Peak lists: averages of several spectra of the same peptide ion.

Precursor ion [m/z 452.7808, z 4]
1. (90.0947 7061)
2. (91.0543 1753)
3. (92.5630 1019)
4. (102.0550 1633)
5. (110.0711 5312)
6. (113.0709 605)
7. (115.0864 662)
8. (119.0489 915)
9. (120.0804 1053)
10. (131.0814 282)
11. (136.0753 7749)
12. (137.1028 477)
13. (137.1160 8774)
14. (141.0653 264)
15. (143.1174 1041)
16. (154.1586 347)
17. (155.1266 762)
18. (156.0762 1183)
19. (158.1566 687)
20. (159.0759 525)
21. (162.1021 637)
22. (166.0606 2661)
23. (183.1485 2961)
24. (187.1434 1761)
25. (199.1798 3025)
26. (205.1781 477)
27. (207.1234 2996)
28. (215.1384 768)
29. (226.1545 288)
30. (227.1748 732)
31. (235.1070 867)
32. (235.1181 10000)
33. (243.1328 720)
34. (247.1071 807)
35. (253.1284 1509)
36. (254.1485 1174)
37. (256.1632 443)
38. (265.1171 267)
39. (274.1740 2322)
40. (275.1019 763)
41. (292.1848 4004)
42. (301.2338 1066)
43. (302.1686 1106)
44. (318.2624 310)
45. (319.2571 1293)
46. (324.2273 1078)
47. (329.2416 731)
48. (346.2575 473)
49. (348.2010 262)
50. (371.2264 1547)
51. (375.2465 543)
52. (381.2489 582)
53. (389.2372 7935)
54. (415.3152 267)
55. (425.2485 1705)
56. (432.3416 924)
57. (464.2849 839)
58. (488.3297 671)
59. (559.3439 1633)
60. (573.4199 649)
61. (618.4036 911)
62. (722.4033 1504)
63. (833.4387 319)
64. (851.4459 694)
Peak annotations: E immonium 102.06, H immonium 110.07, Y immonium 136.08, y1-H2O 137.12, y1 155.13, a2 199.18, b2 227.17, y2-H2O 274.17, y2 292.18, internal PLL 324.23, b3-NH3 346.26, internal LPH 348.20, y3-H2O 371.23, internal PLLG 381.25, y3 389.24, y5 559.34, b5 573.42, y6 722.40, y7-H2O 833.44, y7 851.45
Sequence: LIK[+8.0142]PLLGTLEYGLPHK[+8.0142]
Posterior probability: 0.99
Mods: a heavy SILAC label on K3 and a heavy SILAC label on K16
Share of listed intensity explained: 47%
Bond coverage: 8 of 15
Protein match: Mannitol-1-phosphate 5-dehydrogenase (mtlD, P09424)
Protein positions: 307-322
Taxon: Escherichia coli

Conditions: The sample was prepared from Escherichia coli. Fragmentation technique: HCD.